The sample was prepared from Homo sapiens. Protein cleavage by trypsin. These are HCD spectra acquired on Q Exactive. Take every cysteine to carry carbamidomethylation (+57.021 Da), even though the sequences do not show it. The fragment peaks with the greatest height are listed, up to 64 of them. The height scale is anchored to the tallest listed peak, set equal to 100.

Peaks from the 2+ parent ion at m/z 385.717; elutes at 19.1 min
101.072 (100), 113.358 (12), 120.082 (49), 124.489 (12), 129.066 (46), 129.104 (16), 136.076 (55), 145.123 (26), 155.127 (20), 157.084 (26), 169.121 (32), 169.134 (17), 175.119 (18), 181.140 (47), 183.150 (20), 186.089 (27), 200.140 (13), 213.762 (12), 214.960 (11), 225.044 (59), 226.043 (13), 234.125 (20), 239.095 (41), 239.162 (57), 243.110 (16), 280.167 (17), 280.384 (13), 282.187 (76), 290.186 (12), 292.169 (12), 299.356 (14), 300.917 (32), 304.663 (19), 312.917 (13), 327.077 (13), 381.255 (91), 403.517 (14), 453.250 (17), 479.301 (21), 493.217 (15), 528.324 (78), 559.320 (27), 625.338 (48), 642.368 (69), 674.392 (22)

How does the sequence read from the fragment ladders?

With m/z 385.717 and charge 2+, the precursor has a neutral mass of 769.419 Da.

Take water plus a proton (19.018) as the start and read the y series from the C-terminus:
y1 181.140: +162.122 = R(+6.02)
y2 282.187: +101.047 = T
y3 381.255: +99.068 = V
y4 528.324: +147.069 = F
y5 642.368: +114.044 = N
What is left from the last y ion to MH+: 128.06 = a gap that could be Q, or A + G

b series, N-terminal residue first, counted from a proton (1.007):
b? 129.066: +128.059 = a gap that could be Q, or A + G
b? 243.110: +114.044 = N

Sequence with mass gaps: <gap 128.059>NFVTR[Label:13C(6)].

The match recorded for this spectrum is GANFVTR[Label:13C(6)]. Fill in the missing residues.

GA weighs 128.059, for the gap of 128.059.
Total: 769.418 Da calculated, 769.419 Da from the precursor.

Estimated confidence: 99%
Fragment annotation:
  101.072 a2
  120.082 imm. F
  129.066 b2
  181.140 y1
  186.089 internal AN
  243.110 b3
  282.187 y2
  381.255 y3
  528.324 y4
  625.338 y5-NH3
  642.368 y5